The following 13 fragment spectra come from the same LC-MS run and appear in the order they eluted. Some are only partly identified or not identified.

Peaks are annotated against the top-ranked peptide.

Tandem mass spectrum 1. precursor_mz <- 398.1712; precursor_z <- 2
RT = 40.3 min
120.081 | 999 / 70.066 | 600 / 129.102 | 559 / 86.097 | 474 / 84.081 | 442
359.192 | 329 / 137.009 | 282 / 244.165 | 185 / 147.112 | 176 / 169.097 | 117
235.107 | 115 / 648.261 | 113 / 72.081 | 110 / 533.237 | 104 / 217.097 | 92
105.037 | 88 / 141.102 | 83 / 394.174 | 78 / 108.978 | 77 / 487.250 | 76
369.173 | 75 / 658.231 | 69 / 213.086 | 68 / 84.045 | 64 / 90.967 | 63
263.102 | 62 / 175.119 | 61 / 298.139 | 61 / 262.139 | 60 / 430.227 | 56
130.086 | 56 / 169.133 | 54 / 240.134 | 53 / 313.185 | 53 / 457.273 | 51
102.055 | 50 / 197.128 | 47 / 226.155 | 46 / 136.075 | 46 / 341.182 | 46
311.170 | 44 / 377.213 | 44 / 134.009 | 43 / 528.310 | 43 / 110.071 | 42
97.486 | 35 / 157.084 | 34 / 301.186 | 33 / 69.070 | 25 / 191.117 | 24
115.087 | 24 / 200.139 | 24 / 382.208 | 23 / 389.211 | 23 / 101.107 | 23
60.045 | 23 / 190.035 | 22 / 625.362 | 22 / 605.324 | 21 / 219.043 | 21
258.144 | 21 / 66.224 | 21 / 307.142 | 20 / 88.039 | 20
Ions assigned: 147.112 is y1 +K, 262.139 is y2 +D, 359.192 is y3 +P, 430.227 is y4 +A, 533.237 is y5 +C, 648.261 is y6 +D, 263.102 is b2 +FD, 129.102 is y1-H2O, 130.086 is y1-NH3, 341.182 is y3-H2O, 235.107 is a2, 70.066 is imm. P, 84.081 is imm. K-NH3, 88.039 is imm. D, 101.107 is imm. K, 120.081 is imm. F
Suggested sequence: FDCAPDK, probability 0.99

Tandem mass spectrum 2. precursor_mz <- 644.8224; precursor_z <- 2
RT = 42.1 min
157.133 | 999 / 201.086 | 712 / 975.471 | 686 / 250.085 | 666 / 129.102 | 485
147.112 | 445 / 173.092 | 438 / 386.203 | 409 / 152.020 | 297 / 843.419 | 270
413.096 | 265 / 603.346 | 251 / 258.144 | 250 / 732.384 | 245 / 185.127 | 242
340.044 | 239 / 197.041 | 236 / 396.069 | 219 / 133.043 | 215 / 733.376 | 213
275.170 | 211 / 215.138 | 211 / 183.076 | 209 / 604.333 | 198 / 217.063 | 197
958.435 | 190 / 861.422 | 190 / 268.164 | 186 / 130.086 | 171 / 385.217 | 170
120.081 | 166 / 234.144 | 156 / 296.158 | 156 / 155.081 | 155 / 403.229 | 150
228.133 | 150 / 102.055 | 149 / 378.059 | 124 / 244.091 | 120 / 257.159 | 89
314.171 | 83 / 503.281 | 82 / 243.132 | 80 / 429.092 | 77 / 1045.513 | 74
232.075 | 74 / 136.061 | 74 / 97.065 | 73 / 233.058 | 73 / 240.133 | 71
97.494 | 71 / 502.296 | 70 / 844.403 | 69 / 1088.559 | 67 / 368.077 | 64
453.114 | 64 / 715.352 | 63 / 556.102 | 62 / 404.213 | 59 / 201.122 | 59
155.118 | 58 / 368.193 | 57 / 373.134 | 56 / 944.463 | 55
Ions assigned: 147.112 is y1 +K, 275.170 is y2 +Q, 403.229 is y3 +Q, 502.296 is y4 +V, 603.346 is y5 +T, 732.384 is y6 +E, 861.422 is y7 +Q[Deamidated], 975.471 is y8 +N, 1088.559 is y9 +I, 201.086 is b2 +EA, 314.171 is b3 +I, 129.102 is y1-H2O, 130.086 is y1-NH3, 257.159 is y2-H2O, 258.144 is y2-NH3, 385.217 is y3-H2O, 386.203 is y3-NH3, 843.419 is y7-H2O, 844.403 is y7-NH3, 958.435 is y8-NH3, 183.076 is b2-H2O, 296.158 is b3-H2O, 102.055 is a1, 173.092 is a2, 157.133 is AI-CO internal, 185.127 is AI internal, 201.122 is TV internal, 228.133 is IN internal, 244.091 is NQ[Deamidated] internal, 373.134 is NQ[Deamidated]E internal
Suggested sequence: EAINQ[Deamidated]ETVQQK, probability 0.50 / EAINQETVQ[Deamidated]QK, probability 0.30 / another sequence or form, probability 0.20

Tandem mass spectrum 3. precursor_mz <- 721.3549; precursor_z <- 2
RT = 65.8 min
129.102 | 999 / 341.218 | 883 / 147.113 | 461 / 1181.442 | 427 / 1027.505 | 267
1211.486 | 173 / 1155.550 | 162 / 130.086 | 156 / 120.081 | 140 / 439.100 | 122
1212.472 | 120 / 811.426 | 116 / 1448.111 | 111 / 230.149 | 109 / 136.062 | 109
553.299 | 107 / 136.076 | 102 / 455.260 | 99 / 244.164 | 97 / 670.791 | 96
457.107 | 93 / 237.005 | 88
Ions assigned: 147.113 is y1 +K, 244.164 is y2 +P, 341.218 is y3 +P, 455.260 is y4 +N, 811.426 is y7 +NLE, 1027.505 is y9 +SE, 1155.550 is y11 +GA, 129.102 is y1-H2O, 130.086 is y1-NH3
Suggested sequence: DGIGASENLENPPK at M+1, probability 0.99

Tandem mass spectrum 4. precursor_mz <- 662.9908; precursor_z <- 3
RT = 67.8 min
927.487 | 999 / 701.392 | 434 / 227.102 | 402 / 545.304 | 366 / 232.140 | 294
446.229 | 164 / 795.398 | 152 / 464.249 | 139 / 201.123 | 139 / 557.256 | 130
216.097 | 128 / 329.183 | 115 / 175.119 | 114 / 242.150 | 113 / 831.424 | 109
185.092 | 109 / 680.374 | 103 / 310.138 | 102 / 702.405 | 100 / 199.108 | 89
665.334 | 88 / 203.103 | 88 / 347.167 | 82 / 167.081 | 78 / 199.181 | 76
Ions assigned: 175.119 is y1 +R, 232.140 is y2 +G, 347.167 is y3 +N[Deamidated], 545.304 is y5 +VV, 701.392 is y7 +GV, 927.487 is y9 +PE, 464.249 is y9++, 185.092 is TT-H2O internal, 199.108 is EP-CO internal, 203.103 is TT internal, 227.102 is EP internal, 557.256 is PETTQ internal
Suggested sequence: ATTTEPETTQPEGVVVN[Deamidated]GR, probability 0.90

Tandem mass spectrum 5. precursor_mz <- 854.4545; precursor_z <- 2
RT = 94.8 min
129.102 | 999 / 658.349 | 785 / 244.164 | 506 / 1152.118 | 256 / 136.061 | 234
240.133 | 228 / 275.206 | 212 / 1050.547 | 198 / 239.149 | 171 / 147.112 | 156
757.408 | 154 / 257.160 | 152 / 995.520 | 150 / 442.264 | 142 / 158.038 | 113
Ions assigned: 147.112 is y1 +K, 275.206 is y2 +K, 658.349 is y7, 757.408 is y8 +V, 995.520 is y10 +TH, 1050.547 is b10, 129.102 is y1-H2O, 240.133 is b3-H2O
Suggested sequence: IGSLDNITHVPGGGN[Deamidated]KK, probability 0.90

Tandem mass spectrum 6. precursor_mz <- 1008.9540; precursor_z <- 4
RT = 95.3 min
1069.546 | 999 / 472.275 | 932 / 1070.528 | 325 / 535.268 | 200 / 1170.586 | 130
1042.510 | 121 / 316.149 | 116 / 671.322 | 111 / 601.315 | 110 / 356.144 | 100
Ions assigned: 472.275 is y4, 601.315 is y5 +E, 1069.546 is y9, 535.268 is y9++, 1170.586 is y10 +T, 1042.510 is b10, 671.322 is b13++ +SPD, 356.144 is PEE internal
Suggested sequence: ETEVTKGPAESPDEGITTTEGEGEC[Carbamidomethyl]EQTPEELEPVEK at M+1, probability 0.60 / another sequence or form, probability 0.40

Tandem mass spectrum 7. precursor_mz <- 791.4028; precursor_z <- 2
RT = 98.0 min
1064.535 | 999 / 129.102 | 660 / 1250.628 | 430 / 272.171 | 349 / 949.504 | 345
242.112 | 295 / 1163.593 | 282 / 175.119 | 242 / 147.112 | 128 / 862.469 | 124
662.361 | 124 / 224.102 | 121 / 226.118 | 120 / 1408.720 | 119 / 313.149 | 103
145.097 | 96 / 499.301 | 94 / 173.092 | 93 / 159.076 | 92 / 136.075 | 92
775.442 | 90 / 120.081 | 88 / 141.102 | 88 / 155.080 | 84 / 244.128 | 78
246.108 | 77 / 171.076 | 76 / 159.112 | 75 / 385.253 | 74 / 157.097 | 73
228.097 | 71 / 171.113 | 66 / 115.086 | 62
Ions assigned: 175.119 is y1 +R, 272.171 is y2 +P, 385.253 is y3 +L, 499.301 is y4 +N, 662.361 is y5 +Y, 775.442 is y6 +L, 862.469 is y7 +S, 949.504 is y8 +S, 1064.535 is y9 +D, 1163.593 is y10 +V, 1250.628 is y11 +S, 1408.720 is y13 +SA, 173.092 is b2 +AT, 155.080 is b2-H2O, 242.112 is b3-H2O, 313.149 is b4-H2O, 145.097 is a2, 159.076 is SA internal, 228.097 is SAS-H2O internal, 246.108 is SAS internal, 136.075 is imm. Y
Suggested sequence: ATSASVDSSLYNLPR at M+1, probability 0.99

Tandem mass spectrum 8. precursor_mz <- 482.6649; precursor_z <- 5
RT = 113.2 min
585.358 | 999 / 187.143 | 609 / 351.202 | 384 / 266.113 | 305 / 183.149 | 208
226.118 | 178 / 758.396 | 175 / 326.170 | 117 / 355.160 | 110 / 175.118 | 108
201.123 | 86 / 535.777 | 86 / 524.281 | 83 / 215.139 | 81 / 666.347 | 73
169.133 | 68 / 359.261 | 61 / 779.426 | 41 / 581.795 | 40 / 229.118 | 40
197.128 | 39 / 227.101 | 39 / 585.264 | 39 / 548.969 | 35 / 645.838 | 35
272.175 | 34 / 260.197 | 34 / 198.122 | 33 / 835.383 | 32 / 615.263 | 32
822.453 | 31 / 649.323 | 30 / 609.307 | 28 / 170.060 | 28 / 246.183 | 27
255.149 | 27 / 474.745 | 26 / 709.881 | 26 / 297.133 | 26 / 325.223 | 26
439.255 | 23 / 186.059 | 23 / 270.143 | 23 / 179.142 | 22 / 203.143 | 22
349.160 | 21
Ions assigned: 175.118 is y1 +R, 524.281 is y8++, 581.795 is y9++ +D, 645.838 is y10++ +K, 709.881 is y11++ +Q, 758.396 is y12++ +P, 822.453 is y13++ +K, 215.139 is b2 +TL, 666.347 is b6, 197.128 is b2-H2O, 649.323 is b6-NH3, 187.143 is a2, 325.223 is PVK internal, 326.170 is EPV internal, 355.160 is PQE internal
Suggested sequence: TLPQEPVKPQKDEVLRYPDR at M+1, probability 0.90

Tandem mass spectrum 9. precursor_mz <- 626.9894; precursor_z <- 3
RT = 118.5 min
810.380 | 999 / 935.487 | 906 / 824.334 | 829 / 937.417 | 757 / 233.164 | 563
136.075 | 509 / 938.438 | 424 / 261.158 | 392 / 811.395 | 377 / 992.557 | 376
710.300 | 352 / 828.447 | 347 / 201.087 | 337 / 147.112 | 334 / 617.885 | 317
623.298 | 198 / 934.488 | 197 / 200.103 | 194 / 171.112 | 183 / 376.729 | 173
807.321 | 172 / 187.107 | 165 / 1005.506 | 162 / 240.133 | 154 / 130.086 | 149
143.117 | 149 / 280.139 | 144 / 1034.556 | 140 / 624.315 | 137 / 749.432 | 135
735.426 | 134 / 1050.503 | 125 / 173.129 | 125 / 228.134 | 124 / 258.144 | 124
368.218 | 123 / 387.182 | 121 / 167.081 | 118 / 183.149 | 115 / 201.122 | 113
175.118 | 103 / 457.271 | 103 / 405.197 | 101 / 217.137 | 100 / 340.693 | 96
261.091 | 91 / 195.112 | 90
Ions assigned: 147.112 is y1 +K, 405.197 is y3 +EE, 710.300 is y6 +SSM, 824.334 is y7 +N, 937.417 is y8 +L, 1050.503 is y9 +L, 828.447 is b7, 130.086 is y1-NH3, 258.144 is y2-H2O, 387.182 is y3-H2O, 807.321 is y7-NH3, 340.693 is b6-NH3++
Suggested sequence: RKLQGNMLLNSSMEEK at M+1, probability 0.90

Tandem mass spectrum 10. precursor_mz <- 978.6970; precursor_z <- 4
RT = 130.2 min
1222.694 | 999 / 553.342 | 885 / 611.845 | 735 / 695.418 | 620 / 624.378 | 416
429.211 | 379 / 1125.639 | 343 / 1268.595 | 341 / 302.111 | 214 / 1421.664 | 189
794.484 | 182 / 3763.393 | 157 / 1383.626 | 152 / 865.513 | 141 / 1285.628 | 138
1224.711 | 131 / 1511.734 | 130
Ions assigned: 553.342 is y5, 624.378 is y6 +A, 695.418 is y7 +A, 794.484 is y8 +V, 865.513 is y9 +A, 1125.639 is y11 +PY, 1222.694 is y12 +P, 611.845 is y12++, 302.111 is WD internal, 429.211 is APPY internal
Suggested sequence: EEWDPEEEEGGYHGDEGATGTITQAPPYAVAAPPLAR at M+1, probability 0.60 / another sequence or form, probability 0.40

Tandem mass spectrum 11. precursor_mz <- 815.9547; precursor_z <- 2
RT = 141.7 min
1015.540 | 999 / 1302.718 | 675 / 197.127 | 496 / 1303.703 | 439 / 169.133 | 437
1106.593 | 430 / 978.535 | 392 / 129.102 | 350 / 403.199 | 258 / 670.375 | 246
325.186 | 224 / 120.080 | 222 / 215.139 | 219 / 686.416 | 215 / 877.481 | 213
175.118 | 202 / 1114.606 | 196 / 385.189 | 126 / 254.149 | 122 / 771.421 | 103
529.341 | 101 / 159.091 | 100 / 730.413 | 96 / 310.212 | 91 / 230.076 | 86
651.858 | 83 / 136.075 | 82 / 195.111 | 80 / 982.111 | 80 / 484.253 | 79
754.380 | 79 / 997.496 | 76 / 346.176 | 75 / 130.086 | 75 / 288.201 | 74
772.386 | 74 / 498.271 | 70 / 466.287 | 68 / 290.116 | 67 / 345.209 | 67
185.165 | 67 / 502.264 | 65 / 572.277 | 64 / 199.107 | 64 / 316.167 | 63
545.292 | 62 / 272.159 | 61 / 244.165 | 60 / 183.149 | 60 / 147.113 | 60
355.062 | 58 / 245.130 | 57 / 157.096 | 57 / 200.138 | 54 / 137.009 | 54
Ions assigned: 147.113 is y1 +K, 244.165 is y2 +P, 345.209 is y3 +T, 670.375 is y6 +PEV, 771.421 is y7 +T, 1015.540 is y9 +PF, 1114.606 is y10 +V, 272.159 is b3 +LSA, 403.199 is b4 +M, 129.102 is y1-H2O, 130.086 is y1-NH3, 254.149 is b3-H2O, 385.189 is b4-H2O, 498.271 is b5-H2O, 290.116 is SAM internal, 310.212 is LVP internal, 316.167 is AML internal, 346.176 is PFT internal, 120.080 is imm. F
Suggested sequence: LSAMLVPFTPEVTPK at M+1, probability 0.99

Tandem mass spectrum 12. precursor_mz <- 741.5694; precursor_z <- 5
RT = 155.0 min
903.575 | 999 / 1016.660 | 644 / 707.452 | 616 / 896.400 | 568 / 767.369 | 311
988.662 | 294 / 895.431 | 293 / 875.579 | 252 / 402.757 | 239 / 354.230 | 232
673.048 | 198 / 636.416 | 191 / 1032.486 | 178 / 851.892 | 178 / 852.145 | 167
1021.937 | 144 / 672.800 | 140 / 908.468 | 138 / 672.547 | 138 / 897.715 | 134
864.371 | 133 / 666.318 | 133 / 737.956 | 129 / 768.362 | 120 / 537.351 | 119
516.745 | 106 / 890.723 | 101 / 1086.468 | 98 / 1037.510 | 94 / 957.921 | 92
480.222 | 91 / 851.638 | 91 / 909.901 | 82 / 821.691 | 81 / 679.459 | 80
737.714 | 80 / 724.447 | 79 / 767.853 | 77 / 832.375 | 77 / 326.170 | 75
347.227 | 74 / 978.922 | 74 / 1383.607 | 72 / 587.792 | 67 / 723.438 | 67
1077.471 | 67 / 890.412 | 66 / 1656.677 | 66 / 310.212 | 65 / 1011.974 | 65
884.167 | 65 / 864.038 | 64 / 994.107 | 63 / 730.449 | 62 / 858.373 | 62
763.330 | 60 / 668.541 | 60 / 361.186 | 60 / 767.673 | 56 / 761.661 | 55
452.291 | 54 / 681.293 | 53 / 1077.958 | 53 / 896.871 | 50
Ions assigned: 480.222 is y4, 666.318 is y6 +SV, 767.369 is y7 +T, 895.431 is y8 +Q, 1032.486 is y9 +H, 516.745 is y9++, 1383.607 is y12 +GYM, 909.901 is y16++, 1021.937 is y18++ +SH, 864.038 is y23+++, 896.400 is y24+++ +P, 537.351 is b5, 636.416 is b6 +V, 707.452 is b7 +A, 354.230 is b7++, 402.757 is b8++ +P, 903.575 is b9 +V, 452.291 is b9++, 1016.660 is b10 +L, 1077.471 is y19-NH3++, 679.459 is a7, 875.579 is a9, 988.662 is a10, 737.956 is precursor-NH3^5, 310.212 is PVL internal, 864.371 is y23+++ 13C
Suggested sequence: RPGIIVAPVLPGAYQQSHSQGYGYMHQTSVSSMR at M+1, probability 0.45 / RPGIIVAPVLPGAYQQ[Deamidated]SHSQGYGYMHQTSVSSMR, probability 0.30 / RPGIIVAPVLPGAYQ[Deamidated]QSHSQGYGYMHQTSVSSMR, probability 0.10 / another sequence or form, probability 0.15

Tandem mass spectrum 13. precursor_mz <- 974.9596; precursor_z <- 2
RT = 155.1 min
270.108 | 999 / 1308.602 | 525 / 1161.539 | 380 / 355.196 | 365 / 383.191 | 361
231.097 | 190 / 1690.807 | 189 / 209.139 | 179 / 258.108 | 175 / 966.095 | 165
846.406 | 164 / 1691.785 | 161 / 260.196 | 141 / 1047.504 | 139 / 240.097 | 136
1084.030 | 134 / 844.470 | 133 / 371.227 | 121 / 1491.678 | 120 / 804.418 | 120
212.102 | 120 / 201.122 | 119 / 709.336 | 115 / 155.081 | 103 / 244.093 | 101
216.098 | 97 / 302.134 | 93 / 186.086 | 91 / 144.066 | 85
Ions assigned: 260.196 is y2 +LK, 1047.504 is y8, 1161.539 is y9 +N, 1308.602 is y10 +F, 1690.807 is y14, 258.108 is b2 +EQ, 371.227 is y3-H2O, 240.097 is b2-H2O, 270.108 is PGD internal, 383.191 is PGDI internal
Suggested sequence: EQPGDIFNEDWDLELK at M+1, probability 0.90

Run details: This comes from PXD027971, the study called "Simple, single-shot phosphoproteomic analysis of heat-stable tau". The study covers Macaca mulatta and Rattus norvegicus. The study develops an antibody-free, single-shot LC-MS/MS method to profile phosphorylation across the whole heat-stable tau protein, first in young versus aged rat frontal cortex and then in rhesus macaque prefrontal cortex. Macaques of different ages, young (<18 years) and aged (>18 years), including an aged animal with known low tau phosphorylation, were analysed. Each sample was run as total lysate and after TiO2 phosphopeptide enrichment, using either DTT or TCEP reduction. Digestion: trypsin. The instrument was Q Exactive.